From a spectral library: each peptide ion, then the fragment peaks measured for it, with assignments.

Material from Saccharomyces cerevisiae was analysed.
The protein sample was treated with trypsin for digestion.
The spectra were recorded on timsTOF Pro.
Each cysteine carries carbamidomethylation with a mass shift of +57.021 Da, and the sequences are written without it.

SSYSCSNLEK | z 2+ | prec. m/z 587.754
205.101 4
211.140 4
258.142 3 y(2)-H2O
266.376 3
276.088 7
320.122 3 b(3)-H2O
336.122 4
361.158 5
362.118 3
380.141 3
389.236 9 y(3)
407.158 4 b(4)-H2O
411.133 3 internal YSC
419.184 7 y(7)²⁺
428.188 4
462.148 4
469.698 3
472.757 4
488.244 3
497.745 8
500.725 12 y(8)²⁺
502.245 4
503.273 5 y(4)
514.218 7
517.170 4
530.287 5
535.729 3 y(9)-NH3²⁺
536.236 7
538.276 3
538.776 5
540.260 3
548.269 3
555.732 3
560.265 4
562.222 8
565.783 4
567.185 4 b(5)-H2O
569.239 3
572.145 4
575.309 3
578.273 4
578.768 19
579.247 11 precursor-NH3²⁺
590.312 19 y(5)
594.191 3
609.185 3
614.221 3
674.241 5
707.281 5
725.372 13
750.342 39 y(6)
797.400 4
819.380 4 y(7)-H2O
833.395 11
837.374 67 y(7)
883.434 19
962.444 4
982.405 7
982.413 15 y(8)-H2O
1000.447 10 y(8)
1002.442 3
1173.548 100
1173.656 10
1175.608 20
Assignment confidence: 99%

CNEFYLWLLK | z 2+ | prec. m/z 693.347
205.058 4
212.049 3
230.056 9
258.054 40 b(2)-NH3
260.195 22 y(2)
275.081 20 b(2)
373.281 41 y(3)
377.129 5
386.118 7 b(3)-H2O
387.096 7 b(3)-NH3
391.165 6
391.247 4
404.121 33 b(3)
406.115 3
413.243 3
440.168 6
471.157 4
472.133 4
472.180 3
488.162 10
506.169 26
507.210 3
523.192 20 a(4)
534.165 19 b(4)-NH3
535.259 3
537.195 4
551.184 20 b(4)
553.267 6 internal EFYL
559.358 57 y(4)
576.311 6 internal YLWL
590.201 3
597.238 3
618.323 5
651.221 3
652.206 3
669.235 6
671.427 4
672.441 51 y(5)
676.328 6
676.839 5
679.201 10
686.259 4 a(5)
686.834 4
695.386 3
696.384 3
697.230 8 b(5)-NH3
714.252 5 b(5)
715.255 8
719.301 3
809.342 3 b(6)-H2O
810.310 7 b(6)-NH3
827.331 13 b(6)
835.479 3
835.504 63 y(6)
850.439 3
940.417 3
966.468 3
982.571 31 y(7)
1111.481 3
1111.621 15 y(8)
1127.488 7
1225.662 4 y(9)
1367.667 50
1385.690 100 precursor
Assignment confidence: 99%

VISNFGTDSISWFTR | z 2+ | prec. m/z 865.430
213.161 3 b(2)
259.137 2 y(2)-NH3
276.172 5
300.193 2 b(3)
370.213 3
379.197 3
414.232 11 b(4)
423.236 8 y(3)
434.245 2
448.225 2
487.227 2
490.214 2
498.271 3
509.204 2
516.300 2
518.293 2
525.293 3
533.307 4 a(5)
543.293 4 b(5)-H2O
544.246 3
544.275 2 b(5)-NH3
561.302 18 b(5)
582.171 2
585.279 2 y(10)²⁺
600.313 2 b(6)-H2O
601.289 2 b(6)-NH3
609.311 8 y(4)
632.336 4
644.334 3
645.327 2
658.814 4 y(11)²⁺
667.330 3
692.367 2
696.341 33 y(5)
701.346 6
720.368 2
745.374 3
787.321 3
807.383 2 y(14)-NH3²⁺
809.416 5 y(6)
813.395 2
816.877 2
835.394 3
847.905 3
855.892 2
856.923 9 precursor-NH3²⁺
858.467 2
896.455 8 y(7)
898.740 2
921.426 2 b(9)
999.483 2
1012.490 4
1016.502 6 b(10)-H2O
1035.516 3
1112.538 5 y(9)
1169.552 11 y(10)
1308.620 3
1499.686 10 y(13)-H2O
1517.696 37 y(13)
1631.798 4
1712.839 17
1729.849 100 precursor
1730.781 9
1732.822 12
Assignment confidence: 99%